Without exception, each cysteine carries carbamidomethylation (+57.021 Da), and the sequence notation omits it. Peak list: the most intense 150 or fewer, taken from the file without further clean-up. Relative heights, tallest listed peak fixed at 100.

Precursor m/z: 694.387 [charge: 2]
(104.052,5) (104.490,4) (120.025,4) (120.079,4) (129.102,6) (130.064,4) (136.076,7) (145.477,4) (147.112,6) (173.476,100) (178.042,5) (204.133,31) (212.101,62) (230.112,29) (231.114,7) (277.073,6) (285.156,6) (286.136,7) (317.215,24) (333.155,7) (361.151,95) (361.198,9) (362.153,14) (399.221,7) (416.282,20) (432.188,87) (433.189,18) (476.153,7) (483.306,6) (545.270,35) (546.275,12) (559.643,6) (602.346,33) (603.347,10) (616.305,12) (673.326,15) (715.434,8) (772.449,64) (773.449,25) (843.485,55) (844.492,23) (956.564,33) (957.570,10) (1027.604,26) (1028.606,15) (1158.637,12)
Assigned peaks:
147.112	y1 +K
204.133	y2 +G
317.215	y3 +L
416.282	y4 +V
602.346	y6 +GE
715.434	y7 +I
772.449	y8 +G
843.485	y9 +A
956.564	y10 +L
1027.604	y11 +A
1158.637	y12 +M
230.112	b2 +[Carbamyl]-SV
361.151	b3 +M
432.188	b4 +A
545.270	b5 +L
616.305	b6 +A
673.326	b7 +G
129.102	y1-H2O
212.101	b2-H2O
333.155	a3
231.114	int(VM)
286.136	int(GEV)
399.221	int(IGEV)
104.052	Imm-M
362.153	b3 13C
433.189	b4 13C
546.275	b5 13C
603.347	y6 13C
773.449	y8 13C
844.492	y9 13C
957.570	y10 13C
1028.606	y11 13C
Suggested sequence: [Carbamyl]-SVMALAGIGEVLGK, 90%
PTMs: carbamylation on the N-terminus; Chemical formula: C60H106N16O19S; Intensity explained: 83%; Bond coverage: 11 of 13; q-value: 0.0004; From protein: Barrier-to-autointegration factor (ROHU_020552, A0A498MYH6); Species: Labeo rohita; Residues the ladder does not order: S1-V2, G9-E10

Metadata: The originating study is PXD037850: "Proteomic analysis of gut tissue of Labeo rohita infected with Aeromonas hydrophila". This one is from Labeo rohita. Conditions of this sample: material: intestine tissue; treatment: vehicle (PBS injection); time: 48 hours post infection. enzyme=trypsin. MS/MS on Orbitrap Fusion, fragmentation by HCD.